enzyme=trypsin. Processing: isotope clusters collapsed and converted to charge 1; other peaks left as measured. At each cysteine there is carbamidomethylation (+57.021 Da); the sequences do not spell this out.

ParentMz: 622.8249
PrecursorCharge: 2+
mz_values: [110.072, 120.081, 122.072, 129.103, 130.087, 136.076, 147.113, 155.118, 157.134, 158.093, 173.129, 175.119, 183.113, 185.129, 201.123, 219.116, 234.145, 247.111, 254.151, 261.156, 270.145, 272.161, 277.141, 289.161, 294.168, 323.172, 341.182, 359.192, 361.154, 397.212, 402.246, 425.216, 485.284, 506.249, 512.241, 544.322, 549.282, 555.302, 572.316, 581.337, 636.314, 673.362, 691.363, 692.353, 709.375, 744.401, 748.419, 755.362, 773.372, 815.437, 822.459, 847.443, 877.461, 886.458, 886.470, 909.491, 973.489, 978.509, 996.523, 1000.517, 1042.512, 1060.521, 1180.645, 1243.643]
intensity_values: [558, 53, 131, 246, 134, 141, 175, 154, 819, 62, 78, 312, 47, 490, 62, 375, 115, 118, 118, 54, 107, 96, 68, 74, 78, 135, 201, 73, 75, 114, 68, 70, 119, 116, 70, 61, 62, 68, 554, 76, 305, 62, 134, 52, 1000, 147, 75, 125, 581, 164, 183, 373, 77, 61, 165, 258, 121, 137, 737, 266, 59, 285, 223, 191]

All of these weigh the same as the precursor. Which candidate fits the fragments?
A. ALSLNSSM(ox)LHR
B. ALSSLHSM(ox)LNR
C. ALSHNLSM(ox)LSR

B

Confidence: firm, 99%
Peaks accounted for: y1 at 175.119; y2 at 289.161; y3 at 402.246; y4 at 549.282; y5 at 636.314; y6 at 773.372; y7 at 886.458; y8 at 973.489; y9 at 1060.521; b2 at 185.129; b3 at 272.161; b4 at 359.192; y1-NH3 at 158.093; y4-CH4SO at 485.284; y5-CH4SO at 572.316; y6-CH4SO at 709.375; y6-H2O at 755.362; y7-CH4SO at 822.459; y8-CH4SO at 909.491; y9-CH4SO at 996.523; y9-H2O at 1042.512; b3-H2O at 254.151; b4-H2O at 341.182; a2 at 157.134; int(SSLH) at 425.216; immonium H at 110.072